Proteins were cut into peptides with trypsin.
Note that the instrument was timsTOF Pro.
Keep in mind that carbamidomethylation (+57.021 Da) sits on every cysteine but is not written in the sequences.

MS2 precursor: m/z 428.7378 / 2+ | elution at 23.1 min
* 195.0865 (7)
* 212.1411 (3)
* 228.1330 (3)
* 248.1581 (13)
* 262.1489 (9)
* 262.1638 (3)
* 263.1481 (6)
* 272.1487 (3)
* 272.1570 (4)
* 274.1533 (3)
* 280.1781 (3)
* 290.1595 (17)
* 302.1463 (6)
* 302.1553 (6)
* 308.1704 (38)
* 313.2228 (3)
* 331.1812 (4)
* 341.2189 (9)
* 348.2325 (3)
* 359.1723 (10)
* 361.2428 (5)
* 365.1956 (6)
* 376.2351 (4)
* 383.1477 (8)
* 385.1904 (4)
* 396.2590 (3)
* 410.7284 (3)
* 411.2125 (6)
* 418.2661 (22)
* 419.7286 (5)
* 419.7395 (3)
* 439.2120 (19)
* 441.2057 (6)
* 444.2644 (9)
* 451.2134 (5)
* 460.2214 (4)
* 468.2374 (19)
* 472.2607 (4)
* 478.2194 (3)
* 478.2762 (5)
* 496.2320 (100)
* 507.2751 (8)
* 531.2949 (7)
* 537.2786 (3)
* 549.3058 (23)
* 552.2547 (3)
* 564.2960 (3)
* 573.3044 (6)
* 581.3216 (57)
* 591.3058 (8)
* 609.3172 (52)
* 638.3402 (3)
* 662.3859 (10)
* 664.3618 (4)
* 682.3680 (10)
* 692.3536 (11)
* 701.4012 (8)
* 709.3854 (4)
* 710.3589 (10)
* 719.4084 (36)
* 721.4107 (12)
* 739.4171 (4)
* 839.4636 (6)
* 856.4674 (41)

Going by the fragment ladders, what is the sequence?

A precursor at m/z 428.7378 with charge 2+ means a neutral mass of 855.461 Da.

y-ion ladder, read starting at the C-terminus, from H2O plus a proton (19.018):
y2 248.1581: +229.1403 = a mass that would fit K + T
y3 361.2428: +113.0847 = L/I
y4 418.2661: +57.0233 = G
y5 549.3058: +131.0397 = M
y6 662.3859: +113.0801 = L/I
y7 719.4084: +57.0225 = G
From the final y ion to the whole peptide (MH+): 137.06 = H

Beginning at a proton (1.007), read the b ions from the N-terminus:
b2 195.0865: +194.0792 = a mass that would fit G + H
b3 308.1704: +113.0839 = L/I
b4 439.2120: +131.0416 = M
b5 496.2320: +57.0200 = G
b6 609.3172: +113.0852 = L/I
b7 710.3589: +101.0417 = T
Remaining mass between the last b ion and MH+ - H2O: 128.10 = K

We match the spectrum to HGIMGLTK, calculated mass 855.464 Da. The masses do not tell L from I, so that choice is not read from the ladders.

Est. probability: 99%
Peak labels: 248.1581 y_2; 361.2428 y_3; 418.2661 y_4; 549.3058 y_5; 662.3859 y_6; 719.4084 y_7; 195.0865 b_2; 308.1704 b_3; 439.2120 b_4; 496.2320 b_5; 609.3172 b_6; 710.3589 b_7; 531.2949 y_5-H2O; 701.4012 y_7-H2O; 290.1595 b_3-H2O; 478.2194 b_5-H2O; 591.3058 b_6-H2O; 692.3536 b_7-H2O; 280.1781 a_3; 411.2125 a_4; 468.2374 a_5; 581.3216 a_6; 682.3680 a_7; 419.7286 precursor-H2O 2+; 856.4674 precursor; 272.1570 int. GLT; 359.1723 int. GIMG